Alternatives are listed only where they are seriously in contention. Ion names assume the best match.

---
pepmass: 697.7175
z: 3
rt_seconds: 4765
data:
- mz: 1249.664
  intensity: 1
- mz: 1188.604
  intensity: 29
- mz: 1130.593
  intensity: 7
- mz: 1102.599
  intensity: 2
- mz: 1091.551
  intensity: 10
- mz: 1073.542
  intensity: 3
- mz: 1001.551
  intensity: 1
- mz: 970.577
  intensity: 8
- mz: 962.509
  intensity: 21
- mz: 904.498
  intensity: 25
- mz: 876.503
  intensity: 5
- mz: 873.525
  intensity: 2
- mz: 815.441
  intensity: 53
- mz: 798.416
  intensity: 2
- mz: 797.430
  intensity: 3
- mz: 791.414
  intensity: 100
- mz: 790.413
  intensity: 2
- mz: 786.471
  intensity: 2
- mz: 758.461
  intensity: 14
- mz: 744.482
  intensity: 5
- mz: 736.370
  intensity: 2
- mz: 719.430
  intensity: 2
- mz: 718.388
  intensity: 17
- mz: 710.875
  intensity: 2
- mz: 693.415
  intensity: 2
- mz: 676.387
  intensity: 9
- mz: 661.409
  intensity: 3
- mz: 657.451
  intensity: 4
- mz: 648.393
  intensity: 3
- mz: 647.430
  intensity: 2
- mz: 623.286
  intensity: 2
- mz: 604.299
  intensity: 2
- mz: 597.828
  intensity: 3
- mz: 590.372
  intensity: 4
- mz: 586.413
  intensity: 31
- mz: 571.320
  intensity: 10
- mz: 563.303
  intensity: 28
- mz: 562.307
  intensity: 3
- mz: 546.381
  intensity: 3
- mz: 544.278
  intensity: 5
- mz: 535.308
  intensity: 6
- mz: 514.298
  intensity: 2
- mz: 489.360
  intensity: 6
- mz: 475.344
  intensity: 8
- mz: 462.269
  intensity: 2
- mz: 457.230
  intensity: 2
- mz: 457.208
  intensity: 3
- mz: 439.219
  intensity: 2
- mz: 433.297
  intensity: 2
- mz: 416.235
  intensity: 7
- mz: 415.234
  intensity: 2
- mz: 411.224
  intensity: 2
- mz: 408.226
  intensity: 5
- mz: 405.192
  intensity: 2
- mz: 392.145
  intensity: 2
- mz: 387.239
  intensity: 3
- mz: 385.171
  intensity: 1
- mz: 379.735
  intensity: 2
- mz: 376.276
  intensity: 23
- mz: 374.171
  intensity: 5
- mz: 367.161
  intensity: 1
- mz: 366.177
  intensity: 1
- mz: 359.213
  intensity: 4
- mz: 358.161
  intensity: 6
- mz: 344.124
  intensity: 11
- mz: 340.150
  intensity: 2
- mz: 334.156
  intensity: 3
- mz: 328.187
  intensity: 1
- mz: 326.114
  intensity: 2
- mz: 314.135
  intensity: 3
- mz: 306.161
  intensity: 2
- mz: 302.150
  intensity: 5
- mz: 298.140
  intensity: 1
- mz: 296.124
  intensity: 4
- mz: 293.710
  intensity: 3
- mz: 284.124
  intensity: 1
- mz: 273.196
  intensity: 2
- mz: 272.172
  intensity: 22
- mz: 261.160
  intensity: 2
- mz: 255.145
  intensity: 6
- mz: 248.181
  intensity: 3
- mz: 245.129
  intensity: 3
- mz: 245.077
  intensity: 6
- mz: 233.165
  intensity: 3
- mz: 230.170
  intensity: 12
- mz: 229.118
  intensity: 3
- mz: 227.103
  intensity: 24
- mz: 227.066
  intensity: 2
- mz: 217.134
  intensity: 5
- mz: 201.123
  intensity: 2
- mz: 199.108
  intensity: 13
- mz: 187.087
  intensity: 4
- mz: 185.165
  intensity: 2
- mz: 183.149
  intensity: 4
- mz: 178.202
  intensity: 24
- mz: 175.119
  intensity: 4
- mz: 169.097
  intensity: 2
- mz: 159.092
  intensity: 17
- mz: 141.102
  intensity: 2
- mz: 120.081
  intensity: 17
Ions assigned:
376.276: y1
489.360: y2
586.413: y3
293.710: y3(2+)
657.451: y4
744.482: y5
873.525: y6
970.577: y7
245.077: b2
358.161: b3
457.230: b4
604.299: b5
227.066: b2-H2O
340.150: b3-H2O
439.219: b4-H2O
120.081: F immonium
159.092: W immonium
230.170: whole tag
Candidates, best first:
* EDLVFIFWAPESAPLK[TMT6plex] (confident)
Formula: C99[13C]4H152N19[15N]O26
Theoretical neutral mass: 2090.1291 Da
Explained intensity: 20%
Protein: Cofilin-2 (Cfl2, P45591)
Residues: 97-112
Precursor neutral mass: 2090.131 Da
Order not fixed by the main ion series: E1-D2, I6-A9

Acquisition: The specimen is from Mus musculus. The sample: run type: fraction series; material: liver; genotype: Hlcs floxed; time: 24 h fasted; tmt mix: eGFP-injected control and iCre-injected Hlcs liver knockout; fraction: 5. Enzyme used for proteolysis: trypsin. Precursors were fragmented using HCD; instrument: Orbitrap Fusion Lumos.